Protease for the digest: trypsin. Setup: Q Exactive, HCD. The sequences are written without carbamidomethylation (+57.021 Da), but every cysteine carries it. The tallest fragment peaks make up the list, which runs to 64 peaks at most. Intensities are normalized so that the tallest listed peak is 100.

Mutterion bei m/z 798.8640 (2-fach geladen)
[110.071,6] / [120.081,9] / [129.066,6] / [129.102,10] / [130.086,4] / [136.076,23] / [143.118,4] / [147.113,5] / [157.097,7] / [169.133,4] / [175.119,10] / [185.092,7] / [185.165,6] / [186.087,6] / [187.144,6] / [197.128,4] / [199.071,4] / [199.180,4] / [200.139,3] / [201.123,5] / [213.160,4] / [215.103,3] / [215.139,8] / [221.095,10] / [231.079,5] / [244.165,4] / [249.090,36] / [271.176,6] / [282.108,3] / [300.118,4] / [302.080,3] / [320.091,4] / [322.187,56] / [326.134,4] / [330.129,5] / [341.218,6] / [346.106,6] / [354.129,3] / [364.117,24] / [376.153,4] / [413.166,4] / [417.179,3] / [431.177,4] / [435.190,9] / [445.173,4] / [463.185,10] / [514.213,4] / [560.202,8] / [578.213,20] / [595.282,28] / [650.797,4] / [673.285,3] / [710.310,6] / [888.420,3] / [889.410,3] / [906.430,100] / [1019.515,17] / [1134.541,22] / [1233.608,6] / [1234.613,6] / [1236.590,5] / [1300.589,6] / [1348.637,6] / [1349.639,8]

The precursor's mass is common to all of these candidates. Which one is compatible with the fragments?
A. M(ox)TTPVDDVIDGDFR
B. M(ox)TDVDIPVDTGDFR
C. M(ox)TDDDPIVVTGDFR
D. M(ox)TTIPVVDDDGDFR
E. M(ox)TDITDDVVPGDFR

Candidate B, M(ox)TDVDIPVDTGDFR. Count the b and y ions that match: 4 for A, 13 for B, 7 for C, 4 for D and 6 for E.

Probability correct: 0.99
Explained peaks: [(906.430, "y8"), (322.187, "y2"), (249.090, "b2"), (595.282, "y5"), (364.117, "b3"), (1134.541, "y10"), (578.213, "b5"), (1019.515, "y9"), (221.095, "a2"), (463.185, "b4"), (175.119, "y1"), (435.190, "a4"), (120.081, "immonium F"), (1349.639, "y12 isotope"), (560.202, "b5-H2O"), (185.092, "b2-CH4SO"), (1234.613, "y11 isotope"), (1348.637, "y12"), (346.106, "b3-H2O"), (1233.608, "y11"), (710.310, "y6"), (231.079, "b2-H2O"), (330.129, "DVD internal"), (514.213, "b5-CH4SO"), (300.118, "b3-CH4SO"), (197.128, "PV internal"), (169.133, "PV-CO internal"), (445.173, "b4-H2O"), (431.177, "TDVD internal"), (673.285, "b6-H2O"), (889.410, "y8-NH3"), (888.420, "y8-H2O"), (215.103, "DV internal")]